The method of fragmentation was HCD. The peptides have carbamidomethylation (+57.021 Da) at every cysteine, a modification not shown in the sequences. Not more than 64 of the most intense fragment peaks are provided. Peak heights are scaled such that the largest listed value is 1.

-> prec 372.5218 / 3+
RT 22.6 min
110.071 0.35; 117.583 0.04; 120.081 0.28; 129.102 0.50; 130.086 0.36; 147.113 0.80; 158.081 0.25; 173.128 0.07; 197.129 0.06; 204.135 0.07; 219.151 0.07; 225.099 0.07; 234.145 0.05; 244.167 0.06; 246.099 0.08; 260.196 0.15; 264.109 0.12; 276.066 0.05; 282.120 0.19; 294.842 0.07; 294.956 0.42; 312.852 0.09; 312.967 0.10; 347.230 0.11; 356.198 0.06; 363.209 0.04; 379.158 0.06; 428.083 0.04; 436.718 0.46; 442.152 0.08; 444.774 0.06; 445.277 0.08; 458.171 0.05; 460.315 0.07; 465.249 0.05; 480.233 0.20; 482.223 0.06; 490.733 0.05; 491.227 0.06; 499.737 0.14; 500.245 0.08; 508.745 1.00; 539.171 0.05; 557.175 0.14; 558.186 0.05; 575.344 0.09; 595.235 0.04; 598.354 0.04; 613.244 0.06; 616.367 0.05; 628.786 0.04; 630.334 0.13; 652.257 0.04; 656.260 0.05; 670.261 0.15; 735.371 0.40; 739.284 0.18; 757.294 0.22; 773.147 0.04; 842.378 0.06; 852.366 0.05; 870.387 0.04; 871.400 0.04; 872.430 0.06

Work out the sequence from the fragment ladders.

The precursor at m/z 372.5218 with charge 3+ has a neutral mass of 1114.544 Da.

y series read C-terminus first; origin at water plus a proton (19.018):
y1 147.113: +128.095 = K
y2 260.196: +113.083 = L/I
y3 347.230: +87.034 = S
y4 460.315: +113.085 = L/I
y5 575.344: +115.029 = D
y6 735.371: +160.027 = C(+57.02)
y7 872.430: +137.059 = H
MH+ - last y ion: 243.12 = a gap, perhaps D + K, or R + S

Partial sequence: (243.12 Da)HCDLSLK. L stands for leucine or isoleucine, which have the same mass.

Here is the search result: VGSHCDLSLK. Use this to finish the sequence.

The gap of 243.12 is VGS, calculated 243.122.
Total: 1114.544 Da calculated, 1114.544 Da from the precursor.

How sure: confident, 99%
Ions assigned: 147.113 (y1); 260.196 (y2); 347.230 (y3); 460.315 (y4); 575.344 (y5); 735.371 (y6); 872.430 (y7); 436.718 (y7++); 480.233 (y8++); 508.745 (y9++); 130.086 (y1-NH3); 499.737 (y9-H2O++); 129.102 (a2); 225.099 (int SH); 264.109 (int GSH-H2O); 276.066 (int CD); 282.120 (int GSH); 442.152 (int GSHC); 110.071 (Imm-H)